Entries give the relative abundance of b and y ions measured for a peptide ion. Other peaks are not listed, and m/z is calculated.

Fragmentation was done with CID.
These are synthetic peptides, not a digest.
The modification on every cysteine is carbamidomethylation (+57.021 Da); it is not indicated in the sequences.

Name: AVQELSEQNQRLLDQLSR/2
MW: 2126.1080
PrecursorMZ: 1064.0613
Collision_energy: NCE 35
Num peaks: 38
299.171 1 b3
375.235 19 y3
428.214 10 b4
503.294 677 y4
541.298 11 b5
618.321 57 y5
621.849 11 y10++
628.330 6 b6
685.879 80 y11++
698.863 14 b12++
731.405 62 y6
750.400 8 y12++
755.405 13 b13++
757.373 16 b7
793.916 8 y13++
844.489 76 y7
850.458 153 y14++
876.947 11 b15++
885.431 6 b8
933.489 12 b16++
977.005 7 b17++
979.008 17 y16++
999.474 70 b9
1000.590 42 y8
1028.543 32 y17++
1127.533 5 b10
1128.648 17 y9
1242.691 10 y10
1283.634 37 b11
1370.750 9 y11
1396.718 35 b12
1499.792 1 y12
1509.802 62 b13
1586.824 3 y13
1624.829 999 b14
1752.887 25 b15
1865.972 24 b16
1953.004 21 b17

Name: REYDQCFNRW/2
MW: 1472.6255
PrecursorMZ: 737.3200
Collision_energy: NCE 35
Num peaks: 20
286.151 19 b2
361.198 7 y2
426.669 6 b6++
449.214 30 b3
475.241 26 y3
500.203 5 b7++
513.217 1 y7++
557.225 3 b8++
564.241 999 b4
622.310 37 y4
659.269 3 y9++
692.300 105 b5
782.340 22 y5
852.331 56 b6
910.399 763 y6
999.399 61 b7
1025.426 14 y7
1113.442 36 b8
1188.489 35 y8
1317.532 33 y9

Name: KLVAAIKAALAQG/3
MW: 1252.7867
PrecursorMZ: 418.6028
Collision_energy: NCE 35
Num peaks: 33
171.131 18 b3++
204.098 95 y2
242.168 19 b5++
242.186 19 b2
275.135 22 y3
298.710 15 b6++
329.698 8 y7++
341.255 30 b3
362.758 64 b7++
386.240 13 y8++
388.219 58 y4
398.276 42 b8++
412.292 76 b4
421.758 1 y9++
433.795 181 b9++
457.277 23 y10++
459.256 9 y5
483.329 58 b5
490.337 386 b10++
506.811 18 y11++
525.855 999 b11++
530.293 13 y6
563.353 32 y12++
589.885 243 b12++
596.413 209 b6
658.388 6 y7
724.508 13 b7
771.472 1 y8
795.545 3 b8
866.582 1 b9
913.547 1 y10
979.666 1 b10
1050.703 1 b11

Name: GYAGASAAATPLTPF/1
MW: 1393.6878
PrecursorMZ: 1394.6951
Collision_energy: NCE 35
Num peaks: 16
574.324 235 y5
578.257 11 b7
649.294 31 b8
675.371 185 y6
720.331 58 b9
746.408 15 y7
817.445 27 y8
821.379 479 b10
888.483 22 y9
918.432 8 b11
975.515 23 y10
1031.516 159 b12
1103.573 24 y12
1132.563 999 b13
1174.610 20 y13
1229.616 26 b14

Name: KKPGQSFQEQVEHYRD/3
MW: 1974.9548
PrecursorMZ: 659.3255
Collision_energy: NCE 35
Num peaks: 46
206.139 1 b4++
227.108 3 y3++
257.197 20 b2
270.169 1 b5++
290.146 9 y2
295.638 9 y4++
354.250 2 b3
360.159 4 y5++
387.219 9 b7++
409.693 5 y6++
411.271 3 b4
451.248 4 b8++
453.209 26 y3
473.723 8 y7++
515.769 7 b9++
538.244 6 y8++
539.330 5 b5
579.799 22 b10++
590.268 44 y4
602.273 40 y9++
626.362 8 b6
629.333 31 b11++
675.807 7 y10++
693.854 14 b12++
719.311 67 y5
719.323 67 y11++
762.384 17 b13++
773.430 7 b7
783.353 10 y12++
811.863 35 y13++
818.379 34 y6
843.915 8 b14++
860.390 999 y14++
901.489 5 b8
924.437 67 y15++
946.438 16 y7
1030.532 6 b9
1075.480 13 y8
1158.590 2 b10
1203.539 5 y9
1257.659 2 b11
1350.607 2 y10
1386.701 1 b12
1437.639 3 y11
1565.698 1 y12
1622.719 1 y13

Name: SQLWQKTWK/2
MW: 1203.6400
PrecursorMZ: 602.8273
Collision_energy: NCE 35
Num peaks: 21
216.098 519 b2
281.671 3 y4++
329.182 342 b3
333.192 200 y2
386.211 7 b6++
434.240 297 y3
436.735 9 b7++
438.740 43 y6++
495.282 542 y7++
515.261 176 b4
529.775 31 b8++
559.311 101 y8++
562.335 249 y4
643.320 89 b5
690.393 406 y5
771.415 60 b6
872.462 220 b7
876.473 999 y6
989.557 866 y7
1058.542 201 b8
1117.615 3 y8

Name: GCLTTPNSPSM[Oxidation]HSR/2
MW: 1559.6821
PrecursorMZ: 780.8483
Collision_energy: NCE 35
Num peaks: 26
262.151 14 y2
331.143 41 b3
399.210 40 y3
432.191 43 b4
466.206 3 y8++
533.239 67 b5
546.245 14 y4
565.256 85 y10++
615.780 127 y11++
633.277 16 y5
672.322 89 y12++
730.330 226 y6
744.334 47 b7
752.338 38 y13++
817.362 88 y7
831.367 43 b8
928.419 3 b9
931.405 29 y8
1015.451 5 b10
1028.458 999 y9
1129.505 141 y10
1162.487 4 b11
1230.553 90 y11
1299.546 33 b12
1343.637 13 y12
1386.578 27 b13

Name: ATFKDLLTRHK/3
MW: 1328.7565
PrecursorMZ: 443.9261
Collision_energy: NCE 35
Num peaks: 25
147.113 91 y1
173.092 110 b2
271.164 27 y4++
282.145 6 b5++
284.172 15 y2
320.160 14 b3
327.706 23 y5++
338.687 14 b6++
384.248 605 y6++
395.229 50 b7++
445.753 3 b8++
448.255 23 b4
505.809 192 y8++
523.803 134 b9++
541.320 208 y4
563.282 523 b5
579.343 602 y9++
592.333 999 b10++
629.867 68 y10++
654.405 27 y5
676.366 112 b6
767.489 5 y6
789.451 21 b7
882.516 7 y7
1046.599 11 b9

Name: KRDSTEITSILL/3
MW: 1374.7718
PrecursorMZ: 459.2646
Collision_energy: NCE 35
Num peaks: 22
132.102 32 y1
143.105 1 b2++
244.135 5 b4++
245.186 98 y2
285.203 2 b2
358.270 9 y3
359.180 19 b6++
400.230 3 b3
415.722 181 b7++
445.302 29 y4
466.246 1 b8++
487.262 2 b4
509.762 11 b9++
546.350 1 y5
566.304 281 b10++
588.310 2 b5
622.846 999 b11++
659.434 9 y6
717.353 12 b6
788.476 8 y7
830.437 1 b7
931.484 1 b8